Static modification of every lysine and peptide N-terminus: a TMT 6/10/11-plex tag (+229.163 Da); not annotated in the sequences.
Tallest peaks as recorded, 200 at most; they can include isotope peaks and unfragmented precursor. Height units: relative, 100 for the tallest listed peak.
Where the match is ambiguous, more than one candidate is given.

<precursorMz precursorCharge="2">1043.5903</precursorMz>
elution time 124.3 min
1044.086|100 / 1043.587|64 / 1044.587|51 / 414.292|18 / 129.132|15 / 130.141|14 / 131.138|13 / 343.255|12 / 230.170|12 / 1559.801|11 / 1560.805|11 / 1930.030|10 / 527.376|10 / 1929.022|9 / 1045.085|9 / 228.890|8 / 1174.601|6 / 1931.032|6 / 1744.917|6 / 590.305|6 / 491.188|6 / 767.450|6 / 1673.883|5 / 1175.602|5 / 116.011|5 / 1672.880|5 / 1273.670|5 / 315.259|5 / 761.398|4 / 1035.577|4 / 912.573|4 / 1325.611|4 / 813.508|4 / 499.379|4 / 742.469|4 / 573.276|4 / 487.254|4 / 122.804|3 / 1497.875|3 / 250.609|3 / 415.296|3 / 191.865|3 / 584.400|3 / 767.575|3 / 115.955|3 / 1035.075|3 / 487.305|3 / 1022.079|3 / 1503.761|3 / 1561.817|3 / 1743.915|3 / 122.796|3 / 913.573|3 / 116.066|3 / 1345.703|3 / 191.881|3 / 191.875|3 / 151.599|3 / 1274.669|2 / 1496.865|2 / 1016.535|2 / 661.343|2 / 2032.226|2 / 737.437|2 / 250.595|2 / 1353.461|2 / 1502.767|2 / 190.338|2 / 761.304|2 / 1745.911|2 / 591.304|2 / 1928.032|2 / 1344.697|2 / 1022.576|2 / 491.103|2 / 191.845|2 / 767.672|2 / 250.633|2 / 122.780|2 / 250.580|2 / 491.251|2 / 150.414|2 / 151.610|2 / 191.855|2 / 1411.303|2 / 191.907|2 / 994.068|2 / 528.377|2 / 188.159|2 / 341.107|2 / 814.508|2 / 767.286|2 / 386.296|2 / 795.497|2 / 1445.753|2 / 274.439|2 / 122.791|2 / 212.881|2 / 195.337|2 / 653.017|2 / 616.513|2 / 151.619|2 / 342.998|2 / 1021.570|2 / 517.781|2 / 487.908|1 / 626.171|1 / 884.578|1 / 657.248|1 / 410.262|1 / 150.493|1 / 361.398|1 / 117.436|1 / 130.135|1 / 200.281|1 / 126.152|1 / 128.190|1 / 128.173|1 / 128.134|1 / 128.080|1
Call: LAIGGTAVGTGLNAAPNFGR
Certainty: very high, 99%
Elemental formula: C89[13C]4H153N26[15N]O27 | Backbone bonds with an ion: 11 of 19 | Neutral mass: 2085.166 Da | Order not shown by the fragments: G9-T10, G11-A14, P16-R20
Ions assigned: reporter = 128.134; reporter = 129.132; reporter = 130.135; reporter = 130.141; reporter = 131.138; cleaved tag = 230.170; a1 = 315.259; b1 = 343.255; a2 = 386.296; b2 = 414.292; b2 M+1 = 415.296; a3 = 499.379; b3 = 527.376; b3 M+1 = 528.377; y5-NH3 = 573.276; b4 = 584.400; y5 = 590.305; y5 M+1 = 591.304; y6 = 661.343; b6 = 742.469; b7-H2O = 795.497; b7 = 813.508; b7 M+1 = 814.508; a8 = 884.578; b8 = 912.573; b8 M+1 = 913.573; y10 = 1016.535; precursor-NH3 2+ = 1035.075; precursor-NH3 2+ M+1 = 1035.577; precursor 2+ = 1043.587; precursor 2+ M+1 = 1044.086; precursor 2+ M+2 = 1044.587; precursor 2+ M+3 = 1045.085; y12 = 1174.601; y12 M+1 = 1175.602; y13 = 1273.670; y13 M+1 = 1274.669; y14 = 1344.697; y14 M+1 = 1345.703; y15 = 1445.753; b15 = 1496.865; b15 M+1 = 1497.875; y16 = 1502.767; y16 M+1 = 1503.761; y17 = 1559.801; y17 M+1 = 1560.805; y17 M+2 = 1561.817; y18 = 1672.880; y18 M+1 = 1673.883; y19 = 1743.915; y19 M+1 = 1744.917; y19 M+2 = 1745.911

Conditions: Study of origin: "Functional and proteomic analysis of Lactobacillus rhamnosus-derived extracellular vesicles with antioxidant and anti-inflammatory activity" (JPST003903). The sample was obtained from Lacticaseibacillus rhamnosus. Sample conditions: strain: BS-Pro-8 (KCTC 15876BP); material: bacterial vesicles (extracellular vesicles and cell-derived vesicles, pooled); method: TMT 6-plex, nano-LC C18, Orbitrap Exploris 480; tmt channels: extracellular vesicles and cell-derived vesicles. Enzyme: trypsin. These are HCD spectra.